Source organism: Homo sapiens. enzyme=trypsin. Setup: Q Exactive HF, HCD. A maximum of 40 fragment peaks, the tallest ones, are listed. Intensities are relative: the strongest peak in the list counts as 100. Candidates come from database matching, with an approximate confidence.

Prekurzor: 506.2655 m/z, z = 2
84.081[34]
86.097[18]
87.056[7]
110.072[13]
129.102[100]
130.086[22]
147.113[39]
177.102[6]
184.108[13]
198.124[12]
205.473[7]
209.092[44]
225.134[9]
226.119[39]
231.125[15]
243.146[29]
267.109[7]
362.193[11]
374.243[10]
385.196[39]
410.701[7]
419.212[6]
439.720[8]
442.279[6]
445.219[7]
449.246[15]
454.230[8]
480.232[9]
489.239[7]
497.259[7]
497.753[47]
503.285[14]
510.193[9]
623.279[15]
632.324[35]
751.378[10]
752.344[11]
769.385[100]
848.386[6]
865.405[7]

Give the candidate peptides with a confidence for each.
NKHEENLK (confidence 99%)

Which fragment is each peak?
84.081 K-NH3 immonium
86.097 L/I immonium
87.056 a1
110.072 H immonium
129.102 y1-H2O
130.086 y1-NH3
147.113 y1
225.134 b2-H2O
226.119 b2-NH3
243.146 b2
267.109 int. HE
362.193 b3-H2O
374.243 y3
385.196 y6(2+)
449.246 y7(2+)
497.259 prec-H2O(2+)
497.753 prec-NH3(2+)
503.285 y4
510.193 int. HEEN
632.324 y5
751.378 y6-H2O
752.344 b6
769.385 y6
848.386 b7-NH3
865.405 b7

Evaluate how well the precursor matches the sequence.
Calc. m/z 506.2645, error +1.9 ppm.